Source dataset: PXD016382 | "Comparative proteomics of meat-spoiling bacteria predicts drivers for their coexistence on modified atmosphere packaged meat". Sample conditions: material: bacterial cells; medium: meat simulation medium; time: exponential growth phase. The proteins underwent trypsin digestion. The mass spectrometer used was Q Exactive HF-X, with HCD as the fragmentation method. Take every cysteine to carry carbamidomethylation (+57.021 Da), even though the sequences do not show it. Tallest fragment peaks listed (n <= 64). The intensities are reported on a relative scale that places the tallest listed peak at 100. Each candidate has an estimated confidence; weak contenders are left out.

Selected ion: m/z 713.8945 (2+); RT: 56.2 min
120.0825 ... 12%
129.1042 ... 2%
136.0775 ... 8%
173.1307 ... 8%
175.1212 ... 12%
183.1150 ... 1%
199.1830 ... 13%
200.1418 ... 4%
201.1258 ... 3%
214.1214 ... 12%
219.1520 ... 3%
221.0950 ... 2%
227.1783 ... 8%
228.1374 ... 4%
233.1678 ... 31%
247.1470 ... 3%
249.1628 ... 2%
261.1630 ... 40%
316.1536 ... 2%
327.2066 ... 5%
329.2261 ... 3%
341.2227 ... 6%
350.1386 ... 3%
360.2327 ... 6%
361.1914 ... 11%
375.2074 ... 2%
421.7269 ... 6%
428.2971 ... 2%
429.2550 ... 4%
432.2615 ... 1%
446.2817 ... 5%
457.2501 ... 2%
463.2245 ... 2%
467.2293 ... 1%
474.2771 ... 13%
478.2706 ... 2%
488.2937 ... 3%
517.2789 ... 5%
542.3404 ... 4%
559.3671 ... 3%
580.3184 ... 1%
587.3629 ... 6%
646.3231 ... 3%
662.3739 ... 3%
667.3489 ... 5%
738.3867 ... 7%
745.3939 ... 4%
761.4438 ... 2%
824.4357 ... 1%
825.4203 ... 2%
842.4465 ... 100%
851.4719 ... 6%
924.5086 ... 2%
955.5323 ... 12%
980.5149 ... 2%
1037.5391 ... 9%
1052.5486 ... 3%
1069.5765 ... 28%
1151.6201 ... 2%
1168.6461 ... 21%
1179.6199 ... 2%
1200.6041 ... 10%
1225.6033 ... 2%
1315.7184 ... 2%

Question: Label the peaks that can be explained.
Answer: y1 at 175.1212, y3 at 467.2293, y4 at 580.3184, y5 at 667.3489, y6 at 738.3867, y7 at 851.4719, y8 at 980.5149, y9 at 1037.5391, y10 at 1200.6041, b2 at 227.1783, b4-H2O at 429.2550, a2 at 199.1830, imm. Y at 136.0775

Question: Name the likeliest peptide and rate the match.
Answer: LLYGELASLYER
Estimated confidence: 0.99